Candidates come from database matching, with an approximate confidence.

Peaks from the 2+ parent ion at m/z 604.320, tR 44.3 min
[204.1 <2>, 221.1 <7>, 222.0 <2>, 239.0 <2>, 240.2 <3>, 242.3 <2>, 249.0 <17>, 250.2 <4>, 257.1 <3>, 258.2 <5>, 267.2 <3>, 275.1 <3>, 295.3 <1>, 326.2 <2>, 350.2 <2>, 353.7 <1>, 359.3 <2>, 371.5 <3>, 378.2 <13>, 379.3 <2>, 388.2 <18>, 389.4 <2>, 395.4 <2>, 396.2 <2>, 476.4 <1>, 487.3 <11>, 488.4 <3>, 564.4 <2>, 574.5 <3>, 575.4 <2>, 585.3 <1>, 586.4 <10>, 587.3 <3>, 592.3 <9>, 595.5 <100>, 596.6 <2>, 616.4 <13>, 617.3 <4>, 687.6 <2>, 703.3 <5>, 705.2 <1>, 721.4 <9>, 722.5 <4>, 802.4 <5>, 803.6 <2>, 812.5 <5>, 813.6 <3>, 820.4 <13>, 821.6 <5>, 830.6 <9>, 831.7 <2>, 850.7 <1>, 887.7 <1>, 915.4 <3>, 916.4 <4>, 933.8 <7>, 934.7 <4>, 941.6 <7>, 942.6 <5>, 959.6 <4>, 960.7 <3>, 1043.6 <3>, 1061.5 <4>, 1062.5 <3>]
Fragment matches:
mz,ion
275.1,y2 +QK
1061.5,b10
258.2,y2-NH3
915.4,b9-H2O
1043.6,b10-H2O
388.2,b4 or y3
820.4,y7 or b8
595.5,precursor-H2O 2+
1062.5,b10 M+1
Shortlist:
* VSSNGIFDLQK: 0.80
* VSSNGFIDLQK: 0.20
The peaks leave doubt about the order of one residue pair.

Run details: Organism: Homo sapiens. Cleaved with trypsin. How were the spectra acquired? On LTQ Orbitrap Velos, using CID. MS2 resolution: low (0.5 m/z tolerance).